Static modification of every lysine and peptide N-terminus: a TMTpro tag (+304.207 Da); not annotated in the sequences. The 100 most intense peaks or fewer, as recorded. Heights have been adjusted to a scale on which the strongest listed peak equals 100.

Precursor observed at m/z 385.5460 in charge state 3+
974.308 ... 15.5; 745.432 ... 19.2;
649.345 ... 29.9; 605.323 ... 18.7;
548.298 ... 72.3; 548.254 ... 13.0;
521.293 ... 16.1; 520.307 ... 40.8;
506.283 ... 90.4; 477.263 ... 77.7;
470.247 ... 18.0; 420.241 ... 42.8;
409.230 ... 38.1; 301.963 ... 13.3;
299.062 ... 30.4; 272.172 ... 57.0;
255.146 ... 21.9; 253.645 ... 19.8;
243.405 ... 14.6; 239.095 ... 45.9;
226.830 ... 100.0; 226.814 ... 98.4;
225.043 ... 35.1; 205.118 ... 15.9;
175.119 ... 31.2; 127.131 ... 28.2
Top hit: DGATPHPR - 0.99
Modified residues: only the fixed ones | Molecular formula: C43[13C]7H80N14[15N]2O15 | Error: -0.3 ppm | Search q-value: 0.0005 | Precursor neutral mass: 1153.616 Da
Explained peaks: tag reporter at 127.131 | y1 at 175.119 | y3^2 at 205.118 | y4^2 at 253.645 | y2-NH3 at 255.146 | y2 at 272.172 | y3 at 409.230 | b1 at 420.241 | b2 at 477.263 | y4 at 506.283 | a3 at 520.307 | b3 at 548.298 | b4 at 649.345

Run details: Protease for the digest: trypsin. Run on Orbitrap Fusion Lumos.